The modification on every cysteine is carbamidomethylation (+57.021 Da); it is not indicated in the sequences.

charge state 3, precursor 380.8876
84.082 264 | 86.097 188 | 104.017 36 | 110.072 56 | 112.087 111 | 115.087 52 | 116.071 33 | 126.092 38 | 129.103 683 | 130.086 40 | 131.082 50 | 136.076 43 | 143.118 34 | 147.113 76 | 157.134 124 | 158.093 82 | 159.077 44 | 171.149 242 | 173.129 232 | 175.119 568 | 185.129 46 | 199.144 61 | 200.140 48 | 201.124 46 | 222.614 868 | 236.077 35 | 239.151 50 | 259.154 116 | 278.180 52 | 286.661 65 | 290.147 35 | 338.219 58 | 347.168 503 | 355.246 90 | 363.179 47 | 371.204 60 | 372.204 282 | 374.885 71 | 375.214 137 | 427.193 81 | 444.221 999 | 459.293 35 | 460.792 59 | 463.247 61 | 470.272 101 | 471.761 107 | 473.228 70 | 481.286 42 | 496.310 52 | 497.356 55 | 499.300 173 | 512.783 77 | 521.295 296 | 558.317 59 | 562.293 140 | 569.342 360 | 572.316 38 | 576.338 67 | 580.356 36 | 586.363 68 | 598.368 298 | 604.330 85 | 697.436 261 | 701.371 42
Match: VVRVDKPGDR
Estimated confidence: 99%
Other possibilities: none
Modifications: none
Precursor error: -0.1 ppm
Intensity explained: 62%
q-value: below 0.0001
From protein: peptidylprolyl isomerase (Esi_0176_0065, D8LGT5)
Protein positions: 268-277
Assigned peaks: immonium K-NH3 at 84.082 | immonium R-NH3 at 112.087 | y1-NH3+ at 158.093 | a2+ at 171.149 | y1+ at 175.119 | b2+ at 199.144 | y4++ at 222.614 | y5++ at 286.661 | y2+ at 290.147 | b3-NH3+ at 338.219 | y3+ at 347.168 | b3+ at 355.246 | internal RVD at 371.204 | p-H2O+++ at 374.885 | p-NH3+++ at 375.214 | y4-NH3+ at 427.193 | y4+ at 444.221 | y8-NH3++ at 463.247 | internal VRVD at 470.272 | y8++ at 471.761 | internal RVDK at 499.300 | y9-NH3++ at 512.783 | y9++ at 521.295 | b5+ at 569.342 | y5+ at 572.316 | b6+ at 697.436

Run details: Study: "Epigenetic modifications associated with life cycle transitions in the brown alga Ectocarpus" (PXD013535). Source species: Ectocarpus siliculosus. Sample details: strain: Ec32; material: histones from isolated nuclei; extract: acid-extracted histones, SDS-PAGE gel band, protease digest. Digest: trypsin. Precursors were fragmented using HCD; instrument: Q Exactive HF-X.